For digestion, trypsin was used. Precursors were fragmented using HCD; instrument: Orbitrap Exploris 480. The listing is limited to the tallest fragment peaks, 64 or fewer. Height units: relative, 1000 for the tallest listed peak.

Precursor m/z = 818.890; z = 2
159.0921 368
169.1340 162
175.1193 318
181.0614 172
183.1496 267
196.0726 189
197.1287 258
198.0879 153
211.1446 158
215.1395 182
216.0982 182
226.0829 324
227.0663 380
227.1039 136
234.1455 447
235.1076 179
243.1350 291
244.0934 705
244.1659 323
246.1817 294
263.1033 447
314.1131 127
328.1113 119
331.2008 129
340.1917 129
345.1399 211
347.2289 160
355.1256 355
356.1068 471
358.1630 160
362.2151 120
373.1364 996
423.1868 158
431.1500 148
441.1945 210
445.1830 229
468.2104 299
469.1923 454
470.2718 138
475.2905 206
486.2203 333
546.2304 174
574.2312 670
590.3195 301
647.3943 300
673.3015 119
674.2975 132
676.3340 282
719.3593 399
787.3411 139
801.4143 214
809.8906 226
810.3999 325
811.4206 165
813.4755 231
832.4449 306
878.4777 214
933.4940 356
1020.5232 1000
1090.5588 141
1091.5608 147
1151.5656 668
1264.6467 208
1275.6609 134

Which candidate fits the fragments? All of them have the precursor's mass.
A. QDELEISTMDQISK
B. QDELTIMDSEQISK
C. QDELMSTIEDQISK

C (QDELMSTIEDQISK). Count the b and y ions that match: 9 for A, 8 for B and 13 for C.

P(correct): 99%
Fragment ions: internal TI-H2O (197.1287); internal TI (215.1395); a2 (216.0982); b2-H2O (226.0829); b2-NH3 (227.0663); y2 (234.1455); internal EL (243.1350); b2 (244.0934); a3 (345.1399); y3 (347.2289); b3-H2O (355.1256); b3-NH3 (356.1068); internal DEL (358.1630); b3 (373.1364); b4-H2O (468.2104); b4-NH3 (469.1923); y4 (475.2905); b4 (486.2203); y5 (590.3195); y6 (719.3593); precursor-H2O++ (809.8906); y7 (832.4449); y8 (933.4940); y9 (1020.5232); y10 (1151.5656); y11 (1264.6467)